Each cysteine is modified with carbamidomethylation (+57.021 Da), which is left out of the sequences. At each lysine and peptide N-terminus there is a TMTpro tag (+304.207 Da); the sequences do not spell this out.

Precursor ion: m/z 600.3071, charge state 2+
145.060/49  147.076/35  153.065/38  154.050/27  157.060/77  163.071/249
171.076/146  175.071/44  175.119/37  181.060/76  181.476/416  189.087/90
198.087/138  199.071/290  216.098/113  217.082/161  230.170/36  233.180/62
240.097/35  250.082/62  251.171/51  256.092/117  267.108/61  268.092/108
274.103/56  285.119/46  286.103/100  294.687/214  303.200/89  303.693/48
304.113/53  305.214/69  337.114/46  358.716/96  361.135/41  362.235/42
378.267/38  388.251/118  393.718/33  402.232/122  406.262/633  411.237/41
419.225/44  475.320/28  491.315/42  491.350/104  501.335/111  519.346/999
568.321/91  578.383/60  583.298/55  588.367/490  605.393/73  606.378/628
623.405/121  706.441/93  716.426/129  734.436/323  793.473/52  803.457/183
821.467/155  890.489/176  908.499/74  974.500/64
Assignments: 145.060 -> y2-H2O, 147.076 -> SS-CO internal, 157.060 -> SS-H2O internal, 163.071 -> y2, 175.071 -> SS internal, 189.087 -> SE-CO internal, 198.087 -> SQ-H2O internal, 199.071 -> SE-H2O internal, 216.098 -> SQ internal, 217.082 -> SE internal, 274.103 -> y3-H2O, 286.103 -> SSE-H2O internal, 304.113 -> SSE internal, 305.214 -> intact tag, 361.135 -> y4-H2O, 378.267 -> a1, 406.262 -> b1, 491.350 -> a2, 501.335 -> b2-H2O, 519.346 -> b2, 578.383 -> a3, 588.367 -> b3-H2O, 606.378 -> b3, 706.441 -> a4, 716.426 -> b4-H2O, 734.436 -> b4, 793.473 -> a5, 803.457 -> b5-H2O, 821.467 -> b5, 890.489 -> b6-H2O, 908.499 -> b6
Candidate sequences:
1) TLSQSSESG - very strong
Modifications: only the fixed ones | Formula: C42[13C]7H83N11[15N]2O21 | Theoretical neutral mass: 1198.6002 Da | Backbone bonds with an ion: 7 of 8 | Order taken from the database: S8-G9

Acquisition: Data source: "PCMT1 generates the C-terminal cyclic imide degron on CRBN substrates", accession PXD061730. Organisms in this study: Homo sapiens and Mus musculus. The sample: run type: fraction series; material: hippocampus; tmt channels: wild type and Crbn knockout mice (4 each); fraction: 10. The sample was digested using trypsin. MS instrument: Orbitrap Eclipse | fragmentation: HCD.